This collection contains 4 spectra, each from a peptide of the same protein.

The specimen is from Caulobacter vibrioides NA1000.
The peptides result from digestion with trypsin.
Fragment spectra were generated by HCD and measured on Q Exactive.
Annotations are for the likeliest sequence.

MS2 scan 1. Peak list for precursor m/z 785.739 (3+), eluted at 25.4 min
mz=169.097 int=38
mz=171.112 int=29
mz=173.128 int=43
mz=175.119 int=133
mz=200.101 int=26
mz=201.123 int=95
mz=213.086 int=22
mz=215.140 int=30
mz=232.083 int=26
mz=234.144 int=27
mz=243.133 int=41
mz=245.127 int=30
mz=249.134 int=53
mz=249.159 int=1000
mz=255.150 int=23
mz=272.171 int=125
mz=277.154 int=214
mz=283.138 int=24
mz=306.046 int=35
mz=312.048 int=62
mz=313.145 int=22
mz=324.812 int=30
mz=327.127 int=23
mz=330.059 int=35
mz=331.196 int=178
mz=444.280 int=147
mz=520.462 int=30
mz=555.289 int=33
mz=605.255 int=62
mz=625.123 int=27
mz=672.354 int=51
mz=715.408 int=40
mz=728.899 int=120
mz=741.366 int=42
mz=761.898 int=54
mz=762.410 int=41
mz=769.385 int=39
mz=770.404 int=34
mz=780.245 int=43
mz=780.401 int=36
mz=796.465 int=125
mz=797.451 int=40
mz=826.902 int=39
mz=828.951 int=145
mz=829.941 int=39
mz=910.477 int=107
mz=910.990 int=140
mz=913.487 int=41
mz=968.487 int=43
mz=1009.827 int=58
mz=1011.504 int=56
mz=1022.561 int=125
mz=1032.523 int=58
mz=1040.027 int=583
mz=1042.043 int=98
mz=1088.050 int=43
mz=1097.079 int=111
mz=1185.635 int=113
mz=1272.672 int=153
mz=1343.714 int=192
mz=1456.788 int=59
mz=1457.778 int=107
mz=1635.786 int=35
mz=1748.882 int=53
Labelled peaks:
int LG	171.11
int TV-CO	173.13
int TV	201.12
y(2)	234.14
a(2)	249.16
b(2)	277.15
y(3)	331.20
y(4)	444.28
y(12)^2	672.35
y(6)	715.41
y(13)^2	728.90
y(15)^2	828.95
y(16)^2	910.48
y(18)^2	1011.50
y(9)	1022.56
y(19)^2	1040.03
y(20)-NH3^2	1088.05
y(10)	1185.64
y(11)	1272.67
y(12)	1343.71
y(13)	1456.79
ID: YLGSDYTVLASYGHIRDLPSK, firm, 99%

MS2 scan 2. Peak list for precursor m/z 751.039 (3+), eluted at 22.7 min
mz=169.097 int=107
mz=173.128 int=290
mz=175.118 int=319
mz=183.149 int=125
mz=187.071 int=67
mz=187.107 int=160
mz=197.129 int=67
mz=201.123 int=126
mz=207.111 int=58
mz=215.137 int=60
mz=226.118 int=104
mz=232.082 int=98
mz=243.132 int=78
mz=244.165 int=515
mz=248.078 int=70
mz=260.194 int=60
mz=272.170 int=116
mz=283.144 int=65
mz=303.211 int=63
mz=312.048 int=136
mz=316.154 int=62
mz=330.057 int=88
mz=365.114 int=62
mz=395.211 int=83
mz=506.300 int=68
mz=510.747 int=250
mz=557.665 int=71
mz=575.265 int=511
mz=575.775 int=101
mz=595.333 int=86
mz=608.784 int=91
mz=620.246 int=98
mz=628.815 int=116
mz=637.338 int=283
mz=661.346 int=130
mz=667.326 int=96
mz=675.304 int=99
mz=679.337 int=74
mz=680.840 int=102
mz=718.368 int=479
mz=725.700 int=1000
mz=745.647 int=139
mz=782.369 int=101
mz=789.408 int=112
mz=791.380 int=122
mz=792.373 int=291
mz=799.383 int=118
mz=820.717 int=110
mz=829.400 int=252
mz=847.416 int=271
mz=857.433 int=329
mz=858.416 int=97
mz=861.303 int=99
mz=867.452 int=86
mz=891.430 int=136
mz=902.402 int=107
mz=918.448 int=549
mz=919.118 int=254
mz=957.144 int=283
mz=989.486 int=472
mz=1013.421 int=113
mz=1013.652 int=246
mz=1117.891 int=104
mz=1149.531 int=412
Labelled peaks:
y(2)	244.17
b(9)^2	510.75
b(10)^2	575.27
y(6)	661.35
b(12)^2	667.33
y(13)^2	680.84
y(7)	718.37
b(7)	792.37
y(8)-H2O	829.40
y(8)	847.42
b(8)	891.43
y(9)	918.45
y(10)	989.49
b(10)	1149.53
ID: NGRFGPYVEELAAEGSSDKPK, firm, 99%

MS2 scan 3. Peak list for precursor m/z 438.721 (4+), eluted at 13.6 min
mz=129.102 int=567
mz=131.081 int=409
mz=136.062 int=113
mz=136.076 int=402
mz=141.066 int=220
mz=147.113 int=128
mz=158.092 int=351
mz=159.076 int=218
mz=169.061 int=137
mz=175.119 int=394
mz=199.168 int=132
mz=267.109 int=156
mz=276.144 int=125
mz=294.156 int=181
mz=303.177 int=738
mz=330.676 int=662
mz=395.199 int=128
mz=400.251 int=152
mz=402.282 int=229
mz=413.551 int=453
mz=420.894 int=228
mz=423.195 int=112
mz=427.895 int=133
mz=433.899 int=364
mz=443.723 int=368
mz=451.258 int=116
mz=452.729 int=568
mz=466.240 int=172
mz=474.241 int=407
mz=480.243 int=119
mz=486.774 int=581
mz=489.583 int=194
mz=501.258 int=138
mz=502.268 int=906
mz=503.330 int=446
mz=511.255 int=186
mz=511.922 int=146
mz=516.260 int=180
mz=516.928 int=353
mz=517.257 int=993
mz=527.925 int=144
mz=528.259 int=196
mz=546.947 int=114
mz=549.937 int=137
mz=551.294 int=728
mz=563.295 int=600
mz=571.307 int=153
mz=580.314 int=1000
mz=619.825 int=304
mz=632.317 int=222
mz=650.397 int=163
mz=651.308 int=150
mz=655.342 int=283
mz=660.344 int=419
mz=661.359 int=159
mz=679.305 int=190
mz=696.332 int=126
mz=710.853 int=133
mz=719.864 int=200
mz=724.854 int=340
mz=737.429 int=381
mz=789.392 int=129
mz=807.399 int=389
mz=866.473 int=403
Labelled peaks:
a(2)	158.09
b(2)-NH3	169.06
y(1)	175.12
y(11)^3	413.55
y(8)^2	451.26
y(13)^3	480.24
y(9)^2	486.77
y(5)-H2O	517.26
y(10)^2	551.29
y(11)^2	619.83
y(6)	632.32
b(12)-NH3^2	651.31
y(12)^2	655.34
y(13)-H2O^2	710.85
y(13)^2	719.86
ID: NAQEAHEAIRPTAMGR, firm, 98%

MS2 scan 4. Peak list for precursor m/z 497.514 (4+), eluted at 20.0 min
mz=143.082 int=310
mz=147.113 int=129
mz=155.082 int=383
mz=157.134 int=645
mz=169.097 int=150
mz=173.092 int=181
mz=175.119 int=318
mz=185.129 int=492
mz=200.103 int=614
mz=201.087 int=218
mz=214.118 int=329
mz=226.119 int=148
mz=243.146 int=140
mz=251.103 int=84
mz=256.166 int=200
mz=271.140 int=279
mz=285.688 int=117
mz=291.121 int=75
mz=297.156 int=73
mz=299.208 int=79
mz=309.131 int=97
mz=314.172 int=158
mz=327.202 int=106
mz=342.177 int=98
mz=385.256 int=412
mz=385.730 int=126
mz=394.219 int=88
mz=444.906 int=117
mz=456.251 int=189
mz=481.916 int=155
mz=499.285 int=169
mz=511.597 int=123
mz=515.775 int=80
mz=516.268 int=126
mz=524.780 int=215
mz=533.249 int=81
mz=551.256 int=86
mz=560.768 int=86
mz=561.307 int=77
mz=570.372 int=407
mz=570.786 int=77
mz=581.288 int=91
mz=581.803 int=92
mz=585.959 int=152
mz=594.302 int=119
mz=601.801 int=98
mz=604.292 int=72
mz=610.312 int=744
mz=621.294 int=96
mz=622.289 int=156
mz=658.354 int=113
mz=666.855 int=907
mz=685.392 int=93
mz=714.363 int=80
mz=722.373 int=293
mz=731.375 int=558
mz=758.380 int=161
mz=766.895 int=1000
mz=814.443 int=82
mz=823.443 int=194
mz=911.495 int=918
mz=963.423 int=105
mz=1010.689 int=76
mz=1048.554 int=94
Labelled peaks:
int AA	143.08
int AL-CO	157.13
int AE-CO	173.09
y(1)	175.12
int AL	185.13
b(3)	200.10
int AE	201.09
int AAA	214.12
a(4)	243.15
int AAL	256.17
b(4)	271.14
y(5)^2	285.69
int GNH	309.13
int LAE	314.17
int AAAL	327.20
b(5)	342.18
y(3)	385.26
y(12)^3	444.91
y(8)^2	456.25
y(14)^3	511.60
y(9)-H2O^2	515.78
y(9)-NH3^2	516.27
y(9)^2	524.78
y(5)	570.37
y(10)^2	581.80
y(11)-NH3^2	601.80
y(11)^2	610.31
y(12)^2	666.86
y(13)-H2O^2	722.37
y(13)^2	731.38
y(14)-NH3^2	758.38
y(14)^2	766.90
y(7)	814.44
y(15)^2	823.44
y(8)	911.50
y(9)	1048.55
ID: GAAAALAELGNHPEDGKPIR, firm, 99%

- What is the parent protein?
  DNA topoisomerase 1 (topA, A0A0H3CA12).

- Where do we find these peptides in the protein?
  YLGSDYTVLASYGHIRDLPSK (18-38), NAQEAHEAIRPTAMGR (344-359), NGRFGPYVEELAAEGSSDKPK (662-682), GAAAALAELGNHPEDGKPIR (771-790).

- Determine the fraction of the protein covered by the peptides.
  They cover 78 of 899 residues (9%).